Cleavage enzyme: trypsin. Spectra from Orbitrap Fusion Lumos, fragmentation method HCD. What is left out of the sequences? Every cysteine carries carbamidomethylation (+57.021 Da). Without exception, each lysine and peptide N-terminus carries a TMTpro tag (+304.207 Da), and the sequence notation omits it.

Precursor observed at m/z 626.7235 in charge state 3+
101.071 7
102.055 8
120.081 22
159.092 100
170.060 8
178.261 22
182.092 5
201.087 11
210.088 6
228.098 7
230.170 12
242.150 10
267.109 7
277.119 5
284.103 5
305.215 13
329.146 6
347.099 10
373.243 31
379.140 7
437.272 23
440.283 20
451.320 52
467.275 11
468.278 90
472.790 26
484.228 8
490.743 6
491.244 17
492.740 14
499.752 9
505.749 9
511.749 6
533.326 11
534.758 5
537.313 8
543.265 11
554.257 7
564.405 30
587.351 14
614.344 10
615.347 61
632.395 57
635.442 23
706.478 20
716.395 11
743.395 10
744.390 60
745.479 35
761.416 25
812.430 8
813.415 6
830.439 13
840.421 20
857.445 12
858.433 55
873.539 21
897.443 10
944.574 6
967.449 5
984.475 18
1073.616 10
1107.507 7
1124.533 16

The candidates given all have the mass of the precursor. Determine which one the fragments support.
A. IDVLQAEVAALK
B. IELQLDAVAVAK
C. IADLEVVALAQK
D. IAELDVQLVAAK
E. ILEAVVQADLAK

IDVLQAEVAALK, listed as A. For the b and y ions, the match counts are 10 for A, 1 for B, 1 for C, 2 for D and 2 for E.

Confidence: 99%
Peak annotations: imm. Q 101.07 | imm. E 102.06 | internal VAA 242.15 | tag ion 305.22 | internal QAE 329.15 | y1 451.32 | b2 533.33 | y2 564.41 | b3 632.40 | y3 635.44 | y4 706.48 | b4 745.48 | b5 873.54 | b6 944.57 | b7 1073.62